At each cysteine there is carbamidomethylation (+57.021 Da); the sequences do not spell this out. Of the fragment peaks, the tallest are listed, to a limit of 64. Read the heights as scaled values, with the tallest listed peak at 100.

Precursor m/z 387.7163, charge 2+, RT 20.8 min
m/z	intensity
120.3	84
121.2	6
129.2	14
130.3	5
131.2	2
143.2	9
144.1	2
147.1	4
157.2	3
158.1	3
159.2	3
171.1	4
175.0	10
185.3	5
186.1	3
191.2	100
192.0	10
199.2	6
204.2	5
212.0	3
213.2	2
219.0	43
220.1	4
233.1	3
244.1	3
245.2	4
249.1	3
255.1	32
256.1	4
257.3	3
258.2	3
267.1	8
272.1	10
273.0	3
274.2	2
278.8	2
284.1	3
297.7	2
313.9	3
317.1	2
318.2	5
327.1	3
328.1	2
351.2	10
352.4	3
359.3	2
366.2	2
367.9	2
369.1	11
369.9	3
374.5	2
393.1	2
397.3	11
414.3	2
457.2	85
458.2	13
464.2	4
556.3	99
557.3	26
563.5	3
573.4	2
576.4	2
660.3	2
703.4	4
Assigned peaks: {"175.0": "y1 +R", "272.1": "y2 +P", "457.2": "y4 +AN", "556.3": "y5 +V", "703.4": "y6 +F", "219.0": "b2 +AF", "318.2": "b3 +V", "255.1": "y2-NH3", "369.1": "y3-NH3", "191.2": "a2", "458.2": "y4 isotope", "557.3": "y5 isotope"}
Match: AFVANPR
Certainty: 95%
PTMs: none; Chemical formula: C35H55N11O9; Monoisotopic mass: 773.4184 Da; Mass error: -0.5 ppm; Bond coverage: 5 of 6; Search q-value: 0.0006; Residues whose order the peaks leave open: A4-N5

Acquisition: The sample was prepared from Methylorubrum extorquens PA1. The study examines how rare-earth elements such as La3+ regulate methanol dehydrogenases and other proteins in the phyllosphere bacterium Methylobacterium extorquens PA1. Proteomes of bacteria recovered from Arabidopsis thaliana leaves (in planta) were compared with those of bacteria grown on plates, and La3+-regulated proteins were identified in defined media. Recorded for this sample: strain: PA1; material: bacterial cells. Digestion of the proteins employed trypsin. Run on Orbitrap Fusion, fragmented with HCD. Fragment tolerance: 0.5 m/z.